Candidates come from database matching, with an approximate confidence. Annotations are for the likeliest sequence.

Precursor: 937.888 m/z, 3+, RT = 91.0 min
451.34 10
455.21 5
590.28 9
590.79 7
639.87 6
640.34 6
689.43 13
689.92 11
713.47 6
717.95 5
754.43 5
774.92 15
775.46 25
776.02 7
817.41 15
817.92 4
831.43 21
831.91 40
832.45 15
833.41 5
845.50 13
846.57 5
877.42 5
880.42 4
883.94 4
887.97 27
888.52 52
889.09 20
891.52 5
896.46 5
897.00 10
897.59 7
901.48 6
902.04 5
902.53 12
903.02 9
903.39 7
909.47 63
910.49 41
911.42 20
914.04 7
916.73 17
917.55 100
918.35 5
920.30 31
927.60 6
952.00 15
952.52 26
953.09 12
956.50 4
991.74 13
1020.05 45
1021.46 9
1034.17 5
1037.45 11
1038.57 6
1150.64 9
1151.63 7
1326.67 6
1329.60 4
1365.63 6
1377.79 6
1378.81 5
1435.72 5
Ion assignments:
451.34 → y1
713.47 → y3
909.47 → y5
455.21 → y5++
1037.45 → y6
1150.64 → y7
817.41 → y12++
590.28 → b5++
639.87 → b6++
775.46 → b9++
831.91 → b10++
888.52 → b11++
952.52 → b12++
891.52 → y5-H2O
991.74 → b13-H2O++
689.43 → y9++ or b7++
910.49 → y5 isotope
1038.57 → y6 isotope
1151.63 → y7 isotope
Possible sequences:
#1 [TMTpro]-VK[TMTpro]DIDVVGNLLQPVM[Oxidation]DK[TMTpro] (prob. 99%)
Monoisotopic mass: 2810.6397 Da
Bond coverage: 8 of 16
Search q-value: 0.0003
Protein: Iron(III) dicitrate transport system, periplasmic iron-binding protein FecB (KY5_3421, A0A291Q9R6)
Measured neutral mass: 2810.642 Da
Order not shown by the fragments: V1-D5, V7-N9, P13-V14, M15-D16

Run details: Source species: Streptomyces formicae. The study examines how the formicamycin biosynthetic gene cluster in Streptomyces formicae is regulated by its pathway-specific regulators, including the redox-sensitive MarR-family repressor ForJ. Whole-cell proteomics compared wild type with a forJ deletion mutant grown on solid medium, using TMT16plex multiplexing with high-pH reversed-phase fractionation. Conditions of this sample: material: whole-cell biomass; medium: SFM agar; time: 5 days growth. The digest was prepared with trypsin. Mass spectrometer: Orbitrap Eclipse. Fragmentation method: CID. Fragment tolerance: 0.5 m/z.